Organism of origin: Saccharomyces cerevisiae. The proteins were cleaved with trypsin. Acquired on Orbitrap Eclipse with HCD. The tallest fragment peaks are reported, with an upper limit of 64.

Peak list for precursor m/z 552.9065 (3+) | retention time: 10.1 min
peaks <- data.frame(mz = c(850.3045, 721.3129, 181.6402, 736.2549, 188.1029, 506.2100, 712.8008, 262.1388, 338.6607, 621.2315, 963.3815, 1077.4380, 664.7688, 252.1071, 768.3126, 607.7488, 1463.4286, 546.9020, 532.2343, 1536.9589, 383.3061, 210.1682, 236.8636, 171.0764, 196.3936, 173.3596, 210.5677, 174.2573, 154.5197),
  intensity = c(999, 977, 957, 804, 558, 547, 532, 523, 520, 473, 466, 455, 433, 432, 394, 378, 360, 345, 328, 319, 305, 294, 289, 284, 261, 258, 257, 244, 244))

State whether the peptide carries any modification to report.
None to report.

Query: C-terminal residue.
Lysine, written K.

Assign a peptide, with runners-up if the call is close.
NTINHNLNDDDEDK - almost certain, 99%

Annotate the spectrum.
mz,ion
262.1388,y2+
506.2100,y4+
621.2315,y5+
736.2549,y6+
850.3045,y7+
963.3815,y8+
1077.4380,y9+
607.7488,y10++
664.7688,y11++
721.3129,y12++
712.8008,y12-NH3++
338.6607,b6-H2O++
188.1029,a2+
546.9020,prec-H2O+++
252.1071,int. NH

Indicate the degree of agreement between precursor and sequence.
Referenced to the computed m/z of 552.9081, the error is -2.8 ppm.

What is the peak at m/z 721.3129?
At m/z 721.3129 the ion is y12++, which denotes the last 12 residues (INHNLNDDDEDK), charge 2+.

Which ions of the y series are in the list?
y2, y4, y5, y6, y7, y8, y9, y10, y11 and y12.